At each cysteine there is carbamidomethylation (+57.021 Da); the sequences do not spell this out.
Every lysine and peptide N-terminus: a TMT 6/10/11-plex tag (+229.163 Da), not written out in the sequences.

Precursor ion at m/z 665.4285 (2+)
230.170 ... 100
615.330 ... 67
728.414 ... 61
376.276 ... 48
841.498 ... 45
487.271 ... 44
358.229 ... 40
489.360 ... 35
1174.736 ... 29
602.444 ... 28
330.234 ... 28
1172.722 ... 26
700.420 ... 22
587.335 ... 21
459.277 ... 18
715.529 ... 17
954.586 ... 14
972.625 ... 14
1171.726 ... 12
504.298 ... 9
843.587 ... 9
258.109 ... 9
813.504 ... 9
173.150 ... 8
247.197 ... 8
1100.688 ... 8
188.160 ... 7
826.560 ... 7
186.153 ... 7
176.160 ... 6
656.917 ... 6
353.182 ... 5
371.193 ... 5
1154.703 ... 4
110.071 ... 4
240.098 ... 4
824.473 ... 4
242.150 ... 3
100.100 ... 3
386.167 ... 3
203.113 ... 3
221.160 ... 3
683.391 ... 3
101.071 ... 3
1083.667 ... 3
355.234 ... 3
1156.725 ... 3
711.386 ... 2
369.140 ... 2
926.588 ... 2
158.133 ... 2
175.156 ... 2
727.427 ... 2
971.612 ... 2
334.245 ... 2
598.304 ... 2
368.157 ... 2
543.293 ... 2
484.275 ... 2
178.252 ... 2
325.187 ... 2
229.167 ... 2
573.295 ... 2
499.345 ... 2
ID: QEQLLLK 99%
Modified residues: only the fixed ones | Formula: C55[13C]8H110N12[15N]2O16 | Mass error: -0.7 ppm | Intensity explained: 80% | Backbone bonds with an ion: 6 of 6 | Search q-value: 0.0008 | Stretches of unproven order: none
Assignments:
230.170 ... 100 tag ion
615.330 ... 67 b3
728.414 ... 61 b4
376.276 ... 48 y1
841.498 ... 45 b5
487.271 ... 44 b2
358.229 ... 40 b1
489.360 ... 35 y2
1174.736 ... 29 ?
602.444 ... 28 y3
330.234 ... 28 a1
1172.722 ... 26 ?
700.420 ... 22 a4
587.335 ... 21 a3
459.277 ... 18 a2
715.529 ... 17 y4
954.586 ... 14 b6
972.625 ... 14 y6
1171.726 ... 12 ?
504.298 ... 9 ?
843.587 ... 9 y5
258.109 ... 9 internal EQ
813.504 ... 9 a5
173.150 ... 8 ?
247.197 ... 8 ?
1100.688 ... 8 ?
188.160 ... 7 ?
826.560 ... 7 y5-NH3
186.153 ... 7 ?
176.160 ... 6 ?
656.917 ... 6 p-NH3++
353.182 ... 5 internal EQL-H2O
371.193 ... 5 internal EQL
1154.703 ... 4 ?
110.071 ... 4 ?
240.098 ... 4 internal EQ-H2O
824.473 ... 4 b5-NH3
242.150 ... 3 internal QL
100.100 ... 3 ?
386.167 ... 3 ?
203.113 ... 3 ?
221.160 ... 3 ?
683.391 ... 3 ?
101.071 ... 3 immonium Q
1083.667 ... 3 ?
355.234 ... 3 internal QLL
1156.725 ... 3 ?
711.386 ... 2 b4-NH3
369.140 ... 2 ?
926.588 ... 2 a6
158.133 ... 2 ?
175.156 ... 2 ?
727.427 ... 2 ?
971.612 ... 2 ?
334.245 ... 2 ?
598.304 ... 2 b3-NH3
368.157 ... 2 ?
543.293 ... 2 ?
484.275 ... 2 internal EQLL
178.252 ... 2 ?
325.187 ... 2 ?
229.167 ... 2 ?
573.295 ... 2 ?
499.345 ... 2 ?

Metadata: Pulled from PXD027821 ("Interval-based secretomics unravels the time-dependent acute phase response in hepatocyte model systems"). Source organism: Homo sapiens. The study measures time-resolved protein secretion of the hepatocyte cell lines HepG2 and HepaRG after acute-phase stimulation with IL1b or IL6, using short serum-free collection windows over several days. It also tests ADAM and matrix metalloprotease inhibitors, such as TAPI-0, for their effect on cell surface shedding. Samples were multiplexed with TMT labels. Experimental condition: material: secretome (cell culture supernatant). Enzymatic digestion was performed using trypsin. Recorded on Q Exactive.